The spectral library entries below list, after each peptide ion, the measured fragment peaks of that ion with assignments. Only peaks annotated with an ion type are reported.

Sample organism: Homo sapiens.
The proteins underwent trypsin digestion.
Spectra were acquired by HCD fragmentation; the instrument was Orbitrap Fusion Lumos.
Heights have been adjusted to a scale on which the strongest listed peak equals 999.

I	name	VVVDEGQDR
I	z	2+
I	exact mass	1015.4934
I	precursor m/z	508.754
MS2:
m/z 171.149, rel 723, assignment a2;
m/z 175.119, rel 266, assignment y1;
m/z 199.144, rel 328, assignment b2;
m/z 395.228, rel 318, assignment b4-H2O;
m/z 475.230, rel 144, assignment y4;
m/z 604.267, rel 240, assignment y5;
m/z 719.294, rel 318, assignment y6;
m/z 818.364, rel 999, assignment y7
Reliability: confident, 99%

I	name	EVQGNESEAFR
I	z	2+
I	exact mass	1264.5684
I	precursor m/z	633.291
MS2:
m/z 101.071, rel 360, assignment Imm-Q;
m/z 102.055, rel 54, assignment a1;
m/z 175.119, rel 248, assignment y1;
m/z 186.087, rel 56, assignment internal-QG;
m/z 201.123, rel 647, assignment a2;
m/z 211.108, rel 219, assignment b2-H2O;
m/z 226.082, rel 50, assignment internal-NE-H2O;
m/z 228.134, rel 109, assignment internal-VQ;
m/z 229.118, rel 133, assignment b2;
m/z 244.093, rel 62, assignment internal-NE;
m/z 288.120, rel 38, assignment internal-SEA;
m/z 296.151, rel 46, assignment y5-H2O^2+;
m/z 300.131, rel 50, assignment internal-QGN;
m/z 322.188, rel 144, assignment y2;
m/z 339.166, rel 232, assignment b3-H2O;
m/z 357.177, rel 56, assignment b3;
m/z 393.224, rel 169, assignment y3;
m/z 396.188, rel 64, assignment b4-H2O;
m/z 504.257, rel 43, assignment y4-H2O;
m/z 510.231, rel 343, assignment b5-H2O;
m/z 522.267, rel 157, assignment y4;
m/z 609.300, rel 499, assignment y5;
m/z 720.331, rel 102, assignment y6-H2O;
m/z 738.341, rel 299, assignment y6;
m/z 852.386, rel 218, assignment y7;
m/z 892.379, rel 101, assignment y8-NH3;
m/z 909.406, rel 999, assignment y8;
m/z 1020.442, rel 210, assignment y9-NH3;
m/z 1021.440, rel 224, assignment y9-NH3 M+1;
m/z 1037.464, rel 406, assignment y9
Reliability: confident, 99%

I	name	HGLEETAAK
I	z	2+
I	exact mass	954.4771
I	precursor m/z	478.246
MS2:
m/z 84.045, rel 35, assignment Imm-E-H2O;
m/z 84.081, rel 242, assignment Imm-K-NH3;
m/z 86.097, rel 58, assignment Imm-L/I;
m/z 102.055, rel 38, assignment Imm-E;
m/z 110.072, rel 429, assignment Imm-H;
m/z 129.102, rel 579, assignment y1-H2O;
m/z 130.086, rel 234, assignment y1-NH3;
m/z 147.113, rel 973, assignment y1;
m/z 195.088, rel 83, assignment b2;
m/z 201.124, rel 999, assignment y2-NH3;
m/z 218.150, rel 56, assignment y2;
m/z 260.143, rel 296, assignment y5^2+;
m/z 316.150, rel 46, assignment y6-NH3^2+;
m/z 566.257, rel 32, assignment b5;
m/z 649.296, rel 42, assignment b6-H2O;
m/z 720.330, rel 33, assignment b7-H2O;
m/z 738.344, rel 44, assignment b7;
m/z 809.380, rel 36, assignment b8;
m/z 818.425, rel 126, assignment y8
Reliability: confident, 99%

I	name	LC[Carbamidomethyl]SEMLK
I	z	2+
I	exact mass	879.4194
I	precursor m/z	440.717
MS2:
m/z 84.044, rel 29, assignment Imm-E-H2O;
m/z 84.081, rel 86, assignment Imm-K-NH3;
m/z 86.096, rel 999, assignment Imm-L/I;
m/z 102.055, rel 24, assignment Imm-E;
m/z 104.053, rel 47, assignment Imm-M;
m/z 129.102, rel 127, assignment y1-H2O;
m/z 130.086, rel 92, assignment y1-NH3;
m/z 133.043, rel 25, assignment Imm-C(cam);
m/z 147.113, rel 176, assignment y1;
m/z 217.082, rel 59, assignment internal-SE;
m/z 246.127, rel 35, assignment a2;
m/z 248.070, rel 19, assignment internal-C[Carbamidomethyl]S;
m/z 260.197, rel 80, assignment y2;
m/z 274.122, rel 47, assignment b2;
m/z 348.123, rel 101, assignment internal-SEM;
m/z 359.102, rel 19, assignment internal-C[Carbamidomethyl]SE-H2O;
m/z 377.113, rel 78, assignment internal-C[Carbamidomethyl]SE;
m/z 391.238, rel 65, assignment y3;
m/z 508.154, rel 55, assignment internal-C[Carbamidomethyl]SEM;
m/z 607.313, rel 218, assignment y5;
m/z 750.322, rel 22, assignment y6-NH3;
m/z 767.343, rel 233, assignment y6
Reliability: confident, 99%